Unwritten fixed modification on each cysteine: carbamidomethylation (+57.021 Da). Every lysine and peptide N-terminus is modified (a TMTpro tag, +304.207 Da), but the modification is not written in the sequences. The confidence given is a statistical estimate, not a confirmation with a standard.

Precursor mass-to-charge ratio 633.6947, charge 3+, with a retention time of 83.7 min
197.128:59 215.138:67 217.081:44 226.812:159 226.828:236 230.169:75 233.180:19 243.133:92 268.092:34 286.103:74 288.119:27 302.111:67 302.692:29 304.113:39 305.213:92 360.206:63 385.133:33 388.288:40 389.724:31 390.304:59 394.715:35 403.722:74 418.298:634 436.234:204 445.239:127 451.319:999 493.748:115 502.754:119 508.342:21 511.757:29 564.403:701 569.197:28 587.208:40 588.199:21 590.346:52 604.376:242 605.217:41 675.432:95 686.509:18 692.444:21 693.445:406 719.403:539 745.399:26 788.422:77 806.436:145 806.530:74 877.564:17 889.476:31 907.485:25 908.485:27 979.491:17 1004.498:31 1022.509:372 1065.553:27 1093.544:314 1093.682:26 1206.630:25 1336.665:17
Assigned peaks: 451.319 is y1, 564.403 is y2, 418.298 is b1, 719.403 is b3, 693.445 is y3, 1022.509 is b6, 1093.544 is b7, 604.376 is b2, 806.436 is b4, 675.432 is y3-H2O, 305.213 is whole tag, 243.133 is int LE, 788.422 is b4-H2O, 806.530 is y4, 286.103 is int DST-H2O, 215.138 is int LE-CO, 302.111 is int WD, 390.304 is a1, 217.081 is int TD, 304.113 is int DST, 889.476 is b5-H2O, 1004.498 is b6-H2O, 288.119 is int TDA, 1065.553 is a7, 908.485 is b5 M+1, 907.485 is b5, 1206.630 is b8, 877.564 is y5
Possible sequences:
1) IWDSTDALELK (prob. 99%)
Mods: only the fixed ones | Calculated mass: 1898.0646 Da | Mass error: -1.2 ppm | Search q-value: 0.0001 | Precursor neutral mass: 1898.062 Da | Stretches of unproven order: none

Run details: Digestion of the proteins employed trypsin. Measurements were performed with Orbitrap Fusion Lumos as the instrument.